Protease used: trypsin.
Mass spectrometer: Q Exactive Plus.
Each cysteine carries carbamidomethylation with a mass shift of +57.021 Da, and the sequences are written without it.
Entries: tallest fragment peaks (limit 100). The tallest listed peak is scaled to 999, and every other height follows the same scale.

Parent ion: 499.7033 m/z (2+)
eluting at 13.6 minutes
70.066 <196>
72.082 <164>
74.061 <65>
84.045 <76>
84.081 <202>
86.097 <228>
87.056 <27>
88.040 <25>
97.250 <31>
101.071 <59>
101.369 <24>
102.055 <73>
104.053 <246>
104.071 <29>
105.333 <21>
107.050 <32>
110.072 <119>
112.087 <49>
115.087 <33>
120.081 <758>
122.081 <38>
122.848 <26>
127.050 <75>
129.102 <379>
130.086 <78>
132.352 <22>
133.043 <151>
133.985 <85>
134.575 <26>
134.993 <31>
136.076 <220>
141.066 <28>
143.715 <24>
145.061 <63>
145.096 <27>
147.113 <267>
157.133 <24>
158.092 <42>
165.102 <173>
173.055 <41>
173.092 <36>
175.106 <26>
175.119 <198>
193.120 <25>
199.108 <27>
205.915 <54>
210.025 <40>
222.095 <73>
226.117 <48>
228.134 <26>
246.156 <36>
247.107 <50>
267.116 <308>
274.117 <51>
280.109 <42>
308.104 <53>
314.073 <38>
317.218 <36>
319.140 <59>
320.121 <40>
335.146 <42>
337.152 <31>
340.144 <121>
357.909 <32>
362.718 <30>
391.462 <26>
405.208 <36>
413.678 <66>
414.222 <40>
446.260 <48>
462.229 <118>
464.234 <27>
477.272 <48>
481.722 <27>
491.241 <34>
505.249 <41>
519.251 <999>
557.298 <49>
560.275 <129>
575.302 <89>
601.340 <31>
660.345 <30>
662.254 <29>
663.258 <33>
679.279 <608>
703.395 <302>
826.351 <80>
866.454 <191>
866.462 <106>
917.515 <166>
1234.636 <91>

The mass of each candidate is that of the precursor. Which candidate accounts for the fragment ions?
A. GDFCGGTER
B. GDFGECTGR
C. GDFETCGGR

Choice A (GDFCGGTER). For the b and y ions, the match counts are 10 for A, 7 for B and 7 for C.

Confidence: 0.99
Labelled peaks: 74.061 [imm(T)] | 84.045 [imm(E-H2O)] | 88.040 [imm(D)] | 102.055 [imm(E)] | 112.087 [imm(R-NH3)] | 120.081 [imm(F)] | 133.043 [imm(C(cam))] | 145.061 [a(2)] | 158.092 [y(1)-NH3] | 173.055 [b(2)] | 175.119 [y(1)] | 320.121 [b(3)] | 340.144 [y(6)(2+)] | 405.208 [y(3)] | 413.678 [y(7)(2+)] | 462.229 [y(4)] | 519.251 [y(5)] | 662.254 [y(6)-NH3] | 679.279 [y(6)] | 826.351 [y(7)]